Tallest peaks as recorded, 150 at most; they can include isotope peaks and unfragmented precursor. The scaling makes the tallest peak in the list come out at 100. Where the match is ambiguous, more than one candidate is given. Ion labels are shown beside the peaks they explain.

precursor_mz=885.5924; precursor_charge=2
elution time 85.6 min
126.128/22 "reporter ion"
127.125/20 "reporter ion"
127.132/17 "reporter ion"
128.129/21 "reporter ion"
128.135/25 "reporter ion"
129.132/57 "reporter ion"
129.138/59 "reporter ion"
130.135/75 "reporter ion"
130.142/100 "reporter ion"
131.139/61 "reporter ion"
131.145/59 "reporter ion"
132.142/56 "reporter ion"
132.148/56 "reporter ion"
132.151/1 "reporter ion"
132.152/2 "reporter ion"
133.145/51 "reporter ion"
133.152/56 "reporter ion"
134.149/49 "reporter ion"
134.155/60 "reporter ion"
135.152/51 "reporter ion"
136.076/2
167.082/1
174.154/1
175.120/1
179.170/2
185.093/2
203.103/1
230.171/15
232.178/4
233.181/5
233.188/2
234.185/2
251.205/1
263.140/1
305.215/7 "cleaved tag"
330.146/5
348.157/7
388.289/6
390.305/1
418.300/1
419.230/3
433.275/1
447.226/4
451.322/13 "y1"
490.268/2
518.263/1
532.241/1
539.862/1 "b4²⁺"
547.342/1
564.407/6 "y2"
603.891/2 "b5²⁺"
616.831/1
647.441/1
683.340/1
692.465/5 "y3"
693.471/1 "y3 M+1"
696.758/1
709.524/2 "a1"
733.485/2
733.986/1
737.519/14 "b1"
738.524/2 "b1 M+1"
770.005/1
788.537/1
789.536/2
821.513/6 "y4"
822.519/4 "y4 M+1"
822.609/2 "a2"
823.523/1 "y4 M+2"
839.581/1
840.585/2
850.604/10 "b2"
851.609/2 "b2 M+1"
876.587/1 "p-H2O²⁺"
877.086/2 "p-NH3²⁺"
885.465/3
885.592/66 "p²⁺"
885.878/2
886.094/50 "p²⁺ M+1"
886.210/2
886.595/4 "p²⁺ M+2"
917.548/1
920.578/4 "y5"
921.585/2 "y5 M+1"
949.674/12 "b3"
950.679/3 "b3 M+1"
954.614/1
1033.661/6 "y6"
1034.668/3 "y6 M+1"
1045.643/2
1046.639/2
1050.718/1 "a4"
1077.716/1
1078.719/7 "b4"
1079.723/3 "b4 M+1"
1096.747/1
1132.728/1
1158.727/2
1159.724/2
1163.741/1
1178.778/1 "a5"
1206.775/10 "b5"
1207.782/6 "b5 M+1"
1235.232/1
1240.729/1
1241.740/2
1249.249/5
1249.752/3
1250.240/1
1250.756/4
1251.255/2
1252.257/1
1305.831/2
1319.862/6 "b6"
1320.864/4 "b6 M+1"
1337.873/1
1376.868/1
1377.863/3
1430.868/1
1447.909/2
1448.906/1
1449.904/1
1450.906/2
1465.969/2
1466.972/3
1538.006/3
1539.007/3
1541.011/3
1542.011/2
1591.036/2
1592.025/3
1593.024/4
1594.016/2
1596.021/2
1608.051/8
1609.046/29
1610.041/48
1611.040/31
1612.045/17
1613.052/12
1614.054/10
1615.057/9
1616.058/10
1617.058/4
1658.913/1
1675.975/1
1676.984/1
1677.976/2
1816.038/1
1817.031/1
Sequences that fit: {"(+304.21)-K(+304.21)LVEQLK(+304.21)": "very high"}
PTMs: a TMTpro tag on the N-terminus, a TMTpro tag on K1 and a TMTpro tag on K7
Theoretical neutral mass: 1769.1596 Da
Precursor mass error: +6.0 ppm
Share of listed intensity explained: 76%
Bond coverage: 6 of 6
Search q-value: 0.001

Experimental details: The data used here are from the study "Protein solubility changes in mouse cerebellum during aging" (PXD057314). The biological material was derived from Mus musculus. Sample details: run type: fraction series; material: cerebellum; fraction: 30. The protease here was trypsin. Acquired on Orbitrap Exploris 480 with HCD.